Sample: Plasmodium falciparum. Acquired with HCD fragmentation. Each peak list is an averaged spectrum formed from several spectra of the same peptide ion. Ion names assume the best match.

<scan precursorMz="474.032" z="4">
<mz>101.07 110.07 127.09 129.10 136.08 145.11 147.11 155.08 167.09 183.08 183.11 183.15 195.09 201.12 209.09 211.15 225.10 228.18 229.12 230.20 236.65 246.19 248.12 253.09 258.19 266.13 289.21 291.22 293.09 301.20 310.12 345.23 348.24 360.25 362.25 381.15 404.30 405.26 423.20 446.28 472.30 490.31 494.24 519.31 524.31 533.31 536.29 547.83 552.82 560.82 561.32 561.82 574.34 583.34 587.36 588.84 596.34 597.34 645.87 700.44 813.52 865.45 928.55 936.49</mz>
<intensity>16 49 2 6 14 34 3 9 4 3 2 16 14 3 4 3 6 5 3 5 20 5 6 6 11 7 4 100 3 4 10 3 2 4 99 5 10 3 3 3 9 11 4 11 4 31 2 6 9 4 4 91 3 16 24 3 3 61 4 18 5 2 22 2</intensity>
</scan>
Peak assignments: y1 +K(+144.10) 291.22, y2 +A 362.25, y3 +Q 490.31, b1 +(+144.10)-I 258.19, b2 +S 345.23, b4 +EI 587.36, b5 +L 700.44, b6 +L 813.52, b7 +D 928.55, b8 2+ +H 533.31, b9 2+ +G 561.82, b10 2+ +A 597.34, b11 2+ +P 645.87, y3-H2O 472.30, y10-NH3 2+ 588.84, b8-H2O 2+ 524.31, b9-H2O 2+ 552.82, a1 230.20, a3 446.28, int(HG-CO) 167.09, int(PI-CO) 183.15, int(HG) 195.09, int(LD-CO) 201.12, int(PI) 211.15, int(DH-CO) 225.10, int(LD) 229.12, int(DH) 253.09, int(HGA) 266.13, int(DHG) 310.12, int(DHGA) 381.15, int(LDHG) 423.20, imm. Q 101.07, imm. H 110.07, cleaved tag 145.11
Peptide candidates:
#1 (+144.10)-ISEILLDHGAPIQAK(+144.10) | almost certain
Modifications: an iTRAQ 4-plex tag on the N-terminus and an iTRAQ 4-plex tag on K15 | Molecular formula: C80[13C]6H145N21[15N]2O24 | Monoisotopic mass: 1892.0975 Da | Intensity explained: 80% | Bonds covered: 13 of 14 | Stretches of unproven order: E3-I4